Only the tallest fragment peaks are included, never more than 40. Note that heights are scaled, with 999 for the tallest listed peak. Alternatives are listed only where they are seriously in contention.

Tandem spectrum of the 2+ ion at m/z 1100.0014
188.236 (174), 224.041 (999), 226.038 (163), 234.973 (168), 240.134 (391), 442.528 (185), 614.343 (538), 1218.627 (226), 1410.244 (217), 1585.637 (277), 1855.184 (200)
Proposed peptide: METNEQTM(+15.99)PTKYDPAAVEK (35%); else M(+15.99)ETNEQTMPTKYDPAAVEK (25%); else none of these (40%)
Neutral mass: 2197.988 Da
Labelled peaks, assuming the first: 614.343 is y6; 240.134 is internal PAA; 1585.637 is b13; 1218.627 is y11

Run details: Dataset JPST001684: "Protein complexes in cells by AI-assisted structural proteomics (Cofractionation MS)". The biological source of the sample is Bacillus subtilis subsp. subtilis str. 168. Sample conditions: strain: 168. enzyme=trypsin. The measurements were made on Q Exactive.